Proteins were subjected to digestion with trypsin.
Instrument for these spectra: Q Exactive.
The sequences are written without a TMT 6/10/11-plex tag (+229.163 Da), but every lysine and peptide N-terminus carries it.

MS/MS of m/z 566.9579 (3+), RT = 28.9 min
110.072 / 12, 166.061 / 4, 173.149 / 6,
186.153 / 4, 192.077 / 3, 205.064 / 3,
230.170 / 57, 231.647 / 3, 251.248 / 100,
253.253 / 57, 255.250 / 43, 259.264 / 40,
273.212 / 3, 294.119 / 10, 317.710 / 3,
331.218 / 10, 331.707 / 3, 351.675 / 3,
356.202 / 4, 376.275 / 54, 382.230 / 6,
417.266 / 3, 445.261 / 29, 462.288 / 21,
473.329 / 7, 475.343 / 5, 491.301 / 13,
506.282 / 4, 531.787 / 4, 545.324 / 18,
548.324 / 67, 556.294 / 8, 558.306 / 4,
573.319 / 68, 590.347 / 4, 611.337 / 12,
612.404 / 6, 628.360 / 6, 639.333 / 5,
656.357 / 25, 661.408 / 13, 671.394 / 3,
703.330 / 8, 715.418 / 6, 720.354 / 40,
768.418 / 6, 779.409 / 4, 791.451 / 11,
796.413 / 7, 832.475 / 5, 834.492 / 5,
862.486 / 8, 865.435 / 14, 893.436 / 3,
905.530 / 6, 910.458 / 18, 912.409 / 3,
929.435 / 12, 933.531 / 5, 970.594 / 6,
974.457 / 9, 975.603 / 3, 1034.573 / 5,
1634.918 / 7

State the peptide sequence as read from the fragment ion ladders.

Precursor (3+) at m/z 566.9579: neutral mass 1697.852 Da.

The y series is read from the C-terminus and starts from water plus a proton (19.018):
y1 376.275: +357.257 = K(+229.16)
y2 491.301: +115.026 = D
y3 548.324: +57.023 = G
y4 661.408: +113.084 = L/I
y6 832.475: +171.067 = a gap that may be G + N (this step gives no order)
Interval from the last y ion to the full peptide (MH+): 866.38 = a stretch that the mass alone does not identify

Beginning at a proton (1.007), read the b ions from the N-terminus:
b1 331.218: +330.211 = T with the terminal +229.16
b2 445.261: +114.043 = N
b3 573.319: +128.058 = Q
b4 720.354: +147.035 = M(+15.99)

Between the cleavages of b 720.354 and y 832.475, by the precursor mass: 147.04 = M(+15.99)

These singly charged ions give only part of the sequence: TNQM[Oxidation]M[Oxidation]<171.067>LGDK. Any L could be I.

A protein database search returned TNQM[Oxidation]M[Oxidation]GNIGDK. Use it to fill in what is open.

Gap 171.067 -> GN (171.064)
The whole peptide comes to 1697.848 Da, against 1697.852 measured.

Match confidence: 99%
Peaks accounted for:
376.275 y1
491.301 y2
548.324 y3
661.408 y4
832.475 y6
331.218 b1
445.261 b2
573.319 b3
720.354 b4
556.294 b3-NH3
656.357 b4-CH4SO
703.330 b4-NH3
974.457 b7-CH4SO
417.266 a2
545.324 a3
230.170 tag ion